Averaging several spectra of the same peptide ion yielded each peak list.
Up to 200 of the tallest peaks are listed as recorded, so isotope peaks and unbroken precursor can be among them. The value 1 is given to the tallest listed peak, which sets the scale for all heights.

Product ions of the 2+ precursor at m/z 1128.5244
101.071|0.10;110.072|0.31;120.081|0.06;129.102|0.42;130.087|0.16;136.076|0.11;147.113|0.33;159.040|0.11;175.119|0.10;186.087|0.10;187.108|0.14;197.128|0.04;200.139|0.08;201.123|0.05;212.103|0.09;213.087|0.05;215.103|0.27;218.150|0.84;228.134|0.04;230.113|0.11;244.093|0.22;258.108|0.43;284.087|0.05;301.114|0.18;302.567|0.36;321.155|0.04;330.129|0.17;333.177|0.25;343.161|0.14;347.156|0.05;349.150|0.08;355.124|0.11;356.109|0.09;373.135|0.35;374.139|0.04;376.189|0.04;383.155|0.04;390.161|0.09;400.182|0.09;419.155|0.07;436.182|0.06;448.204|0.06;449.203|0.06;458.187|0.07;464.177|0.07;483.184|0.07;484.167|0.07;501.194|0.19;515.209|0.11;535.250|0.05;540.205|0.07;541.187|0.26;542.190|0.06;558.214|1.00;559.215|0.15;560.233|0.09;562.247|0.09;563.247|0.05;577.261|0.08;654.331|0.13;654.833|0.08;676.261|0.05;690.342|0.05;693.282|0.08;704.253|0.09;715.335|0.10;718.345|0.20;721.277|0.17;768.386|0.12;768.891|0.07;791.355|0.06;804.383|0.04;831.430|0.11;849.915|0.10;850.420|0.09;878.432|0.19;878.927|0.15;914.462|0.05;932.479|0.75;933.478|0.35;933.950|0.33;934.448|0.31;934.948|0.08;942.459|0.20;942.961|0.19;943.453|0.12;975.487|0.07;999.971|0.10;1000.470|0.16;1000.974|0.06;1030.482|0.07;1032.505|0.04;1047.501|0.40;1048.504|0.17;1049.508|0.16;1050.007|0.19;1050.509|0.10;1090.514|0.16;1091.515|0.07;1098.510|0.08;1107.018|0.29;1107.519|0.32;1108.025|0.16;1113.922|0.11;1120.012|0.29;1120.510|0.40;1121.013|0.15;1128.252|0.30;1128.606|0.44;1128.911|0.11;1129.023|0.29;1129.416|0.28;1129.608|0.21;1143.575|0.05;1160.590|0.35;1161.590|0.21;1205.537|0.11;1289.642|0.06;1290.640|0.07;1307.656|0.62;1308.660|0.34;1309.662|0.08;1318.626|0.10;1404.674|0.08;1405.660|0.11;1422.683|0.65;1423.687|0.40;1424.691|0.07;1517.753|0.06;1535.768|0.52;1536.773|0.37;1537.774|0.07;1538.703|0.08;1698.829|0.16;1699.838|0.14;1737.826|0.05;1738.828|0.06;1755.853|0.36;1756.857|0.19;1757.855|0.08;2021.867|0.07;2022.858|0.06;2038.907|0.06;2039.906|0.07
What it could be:
1) [Carbamyl]-DVDQGYLDFLDTLRNDDAK	confident, 99%
Mods: carbamylation on the N-terminus | Bonds covered: 18 of 18 | Order not fixed by the main ion series: none
Peak labels:
- b5, 558.214
- y2, 218.150
- y8, 932.479
- y12, 1422.683
- y11, 1307.656
- y13, 1535.768
- b2, 258.108
- y1-H2O, 129.102
- y9, 1047.501
- y12 isotope, 1423.687
- precursor-NH3²⁺ isotope, 1120.510
- y13 isotope, 1536.773
- y15, 1755.853
- y8 isotope, 933.478
- y10, 1160.590
- b3, 373.135
- y11 isotope, 1308.660
- y16-NH3²⁺, 933.950
- y1, 147.113
- y16-NH3²⁺ isotope, 934.448
- precursor-NH3²⁺, 1120.012
- internal VD, 215.103
- b5-NH3, 541.187
- y3, 333.177
- internal DQ, 244.093
- y10 isotope, 1161.590
- y16²⁺, 942.459
- y6, 718.345
- y15 isotope, 1756.857
- b4, 501.194
- y15²⁺, 878.432
- y16²⁺ isotope, 942.961
- internal DQG, 301.114
- b6, 721.277
- y9 isotope, 1048.504
- y1-NH3, 130.087
- y9 2nd isotope, 1049.508
- y17²⁺ isotope, 1000.470
- y14, 1698.829
- precursor-NH3²⁺ 2nd isotope, 1121.013
- y15²⁺ isotope, 878.927
- b5 isotope, 559.215
- internal VDQ, 343.161
- y14 isotope, 1699.838
- internal VD-CO, 187.108
- y11²⁺, 654.331
- y13²⁺, 768.386
- y16²⁺ 2nd isotope, 943.453
- a2, 230.113
- b3-H2O, 355.124
- Imm-Y, 136.076
- b1, 159.040
- y7, 831.430
- y12-NH3, 1405.660
- Imm-Q, 101.071
- y14²⁺, 849.915
- internal QG, 186.087
- y17²⁺, 999.971
- y9 3rd isotope, 1050.509
- b6-NH3, 704.253
- y5, 562.247
- y14²⁺ isotope, 850.420
- internal VDQG, 400.182
- y11²⁺ isotope, 654.833
- b13, 1538.703
- internal QGY, 349.150
- a6, 693.282
- y2-H2O, 200.139
- y16-NH3²⁺ 2nd isotope, 934.948
- y12-H2O, 1404.674
- y15 2nd isotope, 1757.855
- y11 2nd isotope, 1309.662
- internal DQGY, 464.177
- y9-NH3, 1030.482
- y13 2nd isotope, 1537.774
- y13²⁺ isotope, 768.891
- b17 isotope, 2039.906
- y12 2nd isotope, 1424.691
- b4-NH3, 484.167
- y11-NH3, 1290.640
- b4-H2O, 483.184
- b5-H2O, 540.205
- b17-NH3, 2021.867
- b17-NH3 isotope, 2022.858
- internal GYLD, 449.203
- y17²⁺ 2nd isotope, 1000.974
- y11-H2O, 1289.642
- y4, 448.204
- b17, 2038.907
- b5-NH3 isotope, 542.190
- Imm-F, 120.081
- y13-H2O, 1517.753
- y2-NH3, 201.123
- y8-H2O, 914.462
- y5 isotope, 563.247
- internal LDF, 376.189
- b3 isotope, 374.139

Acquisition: Sample: Escherichia coli. The fragmentation method was HCD.